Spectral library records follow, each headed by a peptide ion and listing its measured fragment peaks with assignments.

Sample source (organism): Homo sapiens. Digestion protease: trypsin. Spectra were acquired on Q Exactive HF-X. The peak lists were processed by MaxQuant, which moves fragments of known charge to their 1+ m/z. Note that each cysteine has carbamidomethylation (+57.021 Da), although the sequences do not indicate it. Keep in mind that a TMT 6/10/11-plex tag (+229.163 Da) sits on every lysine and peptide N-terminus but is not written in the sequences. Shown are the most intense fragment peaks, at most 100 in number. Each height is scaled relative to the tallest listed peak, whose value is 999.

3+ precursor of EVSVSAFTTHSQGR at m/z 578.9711
(101.071,36) = imm Q,
(102.055,69) = imm E,
(110.072,408) = imm H,
(112.087,62) = imm R-NH3,
(113.071,28),
(115.087,36),
(120.081,798) = imm F,
(136.076,95),
(155.127,30),
(156.124,52),
(158.093,62) = y1-NH3,
(158.136,38),
(159.077,41) = internal SA,
(169.097,33) = internal VS-H2O,
(173.150,82),
(175.119,335) = y1,
(175.157,42),
(176.160,62),
(185.093,40),
(186.153,52),
(187.108,28) = internal VS,
(188.160,70),
(195.088,35),
(214.984,65),
(216.099,41) = internal SQ,
(225.099,37) = internal HS,
(229.168,43),
(230.171,999) = cleaved tag,
(232.141,39) = y2,
(239.114,61) = internal TH,
(248.181,117),
(287.196,33),
(315.260,34),
(330.271,38),
(331.219,72) = a1,
(343.255,69),
(346.185,37),
(359.214,175) = b1,
(360.200,65) = y3,
(375.236,35),
(376.277,246),
(386.261,34),
(406.267,32),
(430.287,75) = a2,
(433.298,155),
(443.282,34),
(444.300,28),
(447.232,422) = y4,
(458.282,222) = b2,
(475.346,85),
(480.315,52),
(487.309,47),
(527.304,110) = b3-H2O,
(536.324,58),
(543.336,80),
(545.315,503) = b3,
(546.352,73),
(566.281,65) = y5-H2O,
(567.264,34) = y5-NH3,
(573.345,32),
(584.292,502) = y5,
(616.388,65) = a4,
(626.372,60) = b4-H2O,
(631.863,59),
(644.383,255) = b4,
(685.339,351) = y6,
(713.405,117) = b5-H2O,
(716.416,32),
(731.416,425) = b5,
(774.460,35) = a6,
(784.443,180) = b6-H2O,
(786.388,298) = y7,
(802.453,117) = b6,
(803.456,144),
(930.606,58),
(933.455,50) = y8,
(934.460,91),
(1000.545,45),
(1004.494,35) = y9,
(1049.679,32),
(1077.676,36),
(1091.529,39) = y10,
(1092.584,37),
(1093.693,211),
(1157.737,70),
(1178.729,68),
(1206.717,138),
(1223.746,44),
(1335.815,31),
(1422.802,48),
(1424.802,177),
(1445.849,35),
(1480.919,49),
(1506.891,52),
(1563.918,29),
(1578.929,268),
(1581.940,285),
(1737.057,543),
(2094.182,40),
(2158.276,32)
Reliability: almost certain

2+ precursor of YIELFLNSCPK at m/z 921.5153
(100.097,16),
(101.071,32),
(102.055,23) = imm E,
(104.053,17),
(110.072,171),
(112.076,22),
(115.087,31),
(120.081,185) = imm F,
(133.043,29) = imm C(cam),
(136.076,124) = imm Y,
(138.055,18),
(138.092,20),
(141.103,20),
(143.118,14),
(155.082,26),
(155.126,30),
(156.124,26),
(157.134,14),
(158.093,14),
(158.130,22),
(158.137,27),
(159.092,52),
(164.107,18),
(167.082,20),
(169.098,19),
(169.134,22),
(171.113,17),
(173.129,13),
(173.150,65),
(175.119,96),
(175.157,36),
(176.160,42),
(183.150,27),
(185.093,16),
(186.154,52),
(188.160,63),
(190.123,16),
(195.113,24),
(197.129,24),
(199.108,19),
(201.124,23),
(212.104,20),
(213.088,16),
(215.140,19) = internal IE-CO,
(221.129,16),
(226.119,23),
(227.103,18),
(228.135,19) = internal LN,
(229.119,13),
(229.167,28),
(230.096,27) = internal CP-CO,
(230.171,999) = cleaved tag,
(233.166,15) = internal LF-CO,
(243.135,29) = internal IE,
(248.181,105),
(258.091,43) = internal CP,
(261.161,26) = internal LF,
(280.115,17),
(313.245,36),
(315.260,28),
(319.211,13),
(343.255,67),
(365.240,126) = a1,
(376.277,153) = y1,
(386.261,16),
(393.235,300) = b1,
(456.340,56),
(473.330,449) = y2,
(478.324,53) = a2,
(506.321,161) = b2,
(535.328,14),
(576.363,14),
(607.367,54) = a3,
(633.361,60) = y3,
(635.362,319) = b3,
(720.393,75) = y4,
(721.454,16),
(748.447,203) = b4,
(834.436,69) = y5,
(858.532,16),
(868.523,24),
(895.515,67) = b5,
(896.518,89),
(906.505,20),
(916.589,68),
(947.521,25) = y6,
(948.523,37),
(1008.601,69) = b6,
(1094.585,43) = y7,
(1114.729,34),
(1122.643,40) = b7,
(1208.674,38),
(1227.812,21),
(1336.715,22) = y9,
(1355.873,14),
(1449.799,15) = y10,
(1505.824,14),
(1685.903,48),
(1825.008,24),
(1843.029,139)
Reliability: almost certain

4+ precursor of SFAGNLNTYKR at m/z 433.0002
(106.595,45),
(108.045,73),
(110.072,280),
(110.964,45),
(120.081,196) = imm F,
(121.938,42),
(141.102,53),
(149.024,144),
(155.027,41),
(155.119,43),
(155.127,78),
(157.126,52),
(158.613,94),
(175.120,295) = y1,
(176.160,57),
(201.124,47),
(208.954,728),
(210.951,773),
(212.948,92),
(214.494,48),
(223.171,46),
(230.171,999) = cleaved tag,
(247.198,59),
(248.182,137),
(271.176,44),
(306.363,49),
(317.203,257) = b1,
(320.920,126),
(343.256,120),
(346.974,56),
(363.024,123),
(376.276,123),
(380.259,43),
(398.749,129) = y4^2,
(401.285,223),
(436.277,165) = a2,
(446.261,57) = b2-H2O,
(464.271,275) = b2,
(492.326,47),
(502.336,44),
(512.314,47) = y6^2,
(517.305,51),
(525.028,55),
(529.562,61),
(535.309,54) = b3,
(543.562,51),
(592.331,95) = b4,
(597.846,170) = y8^2,
(820.755,49),
(910.534,261) = y5,
(936.593,52),
(1006.825,56),
(1130.930,48),
(1187.185,58),
(1265.796,51),
(1265.907,49),
(1557.873,53)
Reliability: almost certain

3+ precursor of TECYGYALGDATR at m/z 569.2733
(110.072,35),
(112.087,22) = imm R-NH3,
(115.087,21),
(116.017,39),
(116.071,18),
(119.049,52),
(120.081,29),
(133.043,41) = imm C(cam),
(136.076,999) = imm Y,
(144.077,14),
(157.134,51) = internal AL-CO,
(158.093,56) = y1-NH3,
(171.113,10) = internal LG,
(173.093,17) = internal AT,
(173.150,19),
(175.119,224) = y1,
(176.160,11),
(185.129,20) = internal AL,
(193.098,58) = internal YG-CO,
(207.113,28) = internal YA-CO,
(214.414,25),
(221.093,30) = internal YG,
(230.171,166) = cleaved tag,
(235.108,16) = internal YA,
(244.093,19) = internal GDA,
(259.141,62) = y2-NH3,
(268.141,13),
(276.168,19) = y2,
(286.141,25) = internal LGD,
(292.130,15) = internal GYA,
(303.224,13) = a1,
(315.260,19),
(330.178,19) = y3-NH3,
(331.219,55) = b1,
(343.255,39),
(344.214,16),
(345.141,10) = internal GDAT,
(347.205,282) = y3,
(375.236,66),
(376.277,23),
(432.267,18) = a2,
(456.340,14),
(457.300,16),
(460.262,151) = b2,
(462.232,42) = y4,
(477.289,50),
(502.226,14) = y5-NH3,
(519.254,330) = y5,
(529.284,90),
(537.822,14),
(592.298,99) = a3,
(602.282,11) = b3-H2O,
(620.293,334) = b3,
(632.338,185) = y6,
(680.347,26),
(703.376,176) = y7,
(755.362,32) = a4,
(756.364,38),
(783.357,106) = b4,
(812.383,27) = a5,
(840.379,185) = b5,
(841.381,251),
(866.436,12) = y8,
(867.443,18),
(923.461,16) = y9,
(924.466,22),
(973.627,19),
(975.447,30) = a6,
(976.449,51),
(1003.443,91) = b6,
(1039.576,17),
(1043.630,10),
(1057.719,13),
(1074.480,22) = b7,
(1216.760,19),
(1251.657,14),
(1331.784,35),
(1549.885,74),
(1707.017,94)
Reliability: almost certain

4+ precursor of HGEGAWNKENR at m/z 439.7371
(102.055,136) = imm E,
(110.072,320) = imm H,
(112.087,96) = imm R-NH3,
(115.087,49),
(116.071,48),
(132.081,47),
(136.076,35),
(155.126,39),
(157.126,37),
(158.093,94) = y1-NH3,
(159.077,36) = internal GE-CO,
(159.092,484) = imm W,
(170.060,45),
(170.121,502),
(173.150,115),
(175.119,543) = y1,
(175.157,65),
(176.160,91),
(184.119,538) = b1^2,
(186.153,49),
(187.072,74) = internal GE,
(187.087,37),
(188.160,51),
(198.632,134),
(212.629,111) = b2^2,
(230.171,999) = cleaved tag,
(244.093,59) = internal EN,
(247.197,36),
(248.166,43),
(272.136,42) = y2-NH3,
(289.163,201) = y2,
(296.655,40) = b4-H2O^2,
(305.939,36),
(313.246,49),
(330.271,44),
(339.235,102) = a1,
(344.287,64),
(367.230,257) = b1,
(376.277,58),
(379.230,41) = y4-H2O^2,
(409.231,54),
(418.205,35) = y3,
(424.252,165) = b2,
(489.317,38),
(525.300,208) = a3,
(540.294,50),
(553.295,227) = b3,
(573.450,76),
(576.294,58),
(593.322,71) = y8-H2O^2,
(601.352,37) = internal NKE,
(610.317,437) = b4,
(626.718,39),
(653.354,70),
(653.359,73) = a5,
(660.482,53),
(681.354,110) = b5,
(688.478,84),
(731.520,152),
(759.515,223),
(775.464,91) = y4,
(872.481,92) = y5-NH3,
(889.507,329) = y5,
(900.476,39),
(918.461,47),
(943.610,50),
(973.565,36),
(1041.656,42),
(1048.525,70),
(1058.561,41) = y6-NH3,
(1075.587,293) = y6,
(1132.719,40),
(1146.625,84) = y7,
(1148.749,43),
(1196.775,197),
(1203.646,249) = y8,
(1233.770,85),
(1250.793,43),
(1305.821,69),
(1317.752,185),
(1320.800,48),
(1337.824,142),
(1417.853,103),
(1435.882,419),
(1440.835,43),
(1494.941,49),
(1506.922,56),
(1523.951,44),
(1593.951,132),
(1598.963,145),
(1755.088,51),
(1757.181,38),
(1835.161,175),
(1863.148,47),
(1880.137,125),
(1885.147,50),
(1965.225,92),
(1991.280,192),
(2019.269,123),
(2037.267,578)
Reliability: almost certain